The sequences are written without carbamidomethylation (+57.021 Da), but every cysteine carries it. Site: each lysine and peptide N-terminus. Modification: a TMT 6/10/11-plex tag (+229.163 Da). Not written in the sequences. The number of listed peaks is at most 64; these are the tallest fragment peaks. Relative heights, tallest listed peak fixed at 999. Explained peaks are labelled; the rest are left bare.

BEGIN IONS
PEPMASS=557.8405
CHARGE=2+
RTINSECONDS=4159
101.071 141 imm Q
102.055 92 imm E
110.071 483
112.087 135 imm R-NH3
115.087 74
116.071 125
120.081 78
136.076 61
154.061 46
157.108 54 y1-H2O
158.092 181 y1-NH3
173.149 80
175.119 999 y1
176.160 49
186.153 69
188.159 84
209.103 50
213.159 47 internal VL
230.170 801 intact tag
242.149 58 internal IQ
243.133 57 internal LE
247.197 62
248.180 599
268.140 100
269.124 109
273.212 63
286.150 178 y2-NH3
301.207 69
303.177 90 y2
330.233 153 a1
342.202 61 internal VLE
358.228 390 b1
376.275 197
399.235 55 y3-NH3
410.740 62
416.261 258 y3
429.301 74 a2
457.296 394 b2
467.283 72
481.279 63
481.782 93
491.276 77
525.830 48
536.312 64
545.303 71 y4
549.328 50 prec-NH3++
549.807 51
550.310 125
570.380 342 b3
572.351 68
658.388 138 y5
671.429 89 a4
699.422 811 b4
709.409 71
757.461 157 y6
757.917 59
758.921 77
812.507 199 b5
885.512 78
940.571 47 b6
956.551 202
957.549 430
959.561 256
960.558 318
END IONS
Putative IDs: {"QVLEIQR": "favoured, 80%", "QVLELQR": "outside chance, 20%"}

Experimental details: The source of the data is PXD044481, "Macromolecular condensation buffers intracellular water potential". Sample from Mus musculus. Sample details: material: primary lung fibroblasts; tmt channels: control, hypoosmotic, hyperosmotic, low temperature, high temperature (duplicates) mixed in one run. Enzyme: trypsin. Spectra were recorded on Q Exactive using HCD fragmentation.